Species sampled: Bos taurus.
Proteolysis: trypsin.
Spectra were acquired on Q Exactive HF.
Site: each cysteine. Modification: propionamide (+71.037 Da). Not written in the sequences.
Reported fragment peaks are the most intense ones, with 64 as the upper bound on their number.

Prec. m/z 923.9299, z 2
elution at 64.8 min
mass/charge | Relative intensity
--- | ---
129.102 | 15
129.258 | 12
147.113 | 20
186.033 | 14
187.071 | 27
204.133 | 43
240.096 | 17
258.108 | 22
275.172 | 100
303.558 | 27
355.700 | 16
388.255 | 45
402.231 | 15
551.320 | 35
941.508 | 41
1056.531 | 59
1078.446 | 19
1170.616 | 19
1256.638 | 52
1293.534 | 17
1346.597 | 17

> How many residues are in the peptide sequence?
The peptide has 18 residues.

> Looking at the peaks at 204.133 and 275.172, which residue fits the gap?
The spacing of 71.039 matches alanine (A), whose residue mass is 71.037.

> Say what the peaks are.
y1 147.11, y2 204.13, y3 275.17, y4 388.26, y5 551.32, y9 941.51, y10 1056.53, y12 1256.64, b2 187.07, b3 258.11, y1-H2O 129.10, b3-H2O 240.10

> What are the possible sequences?
GEADAM[+15.9949]SLDGGYLYIAGK, secure, 99%

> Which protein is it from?
Serotransferrin (TF, Q29443), residues 406 to 423.

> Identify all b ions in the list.
b2 and b3.

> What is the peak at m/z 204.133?
The peak at m/z 204.133 is assigned to y2, which represents the last 2 residues (GK), charge 1+.

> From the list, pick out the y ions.
y1, y2, y3, y4, y5, y9, y10 and y12.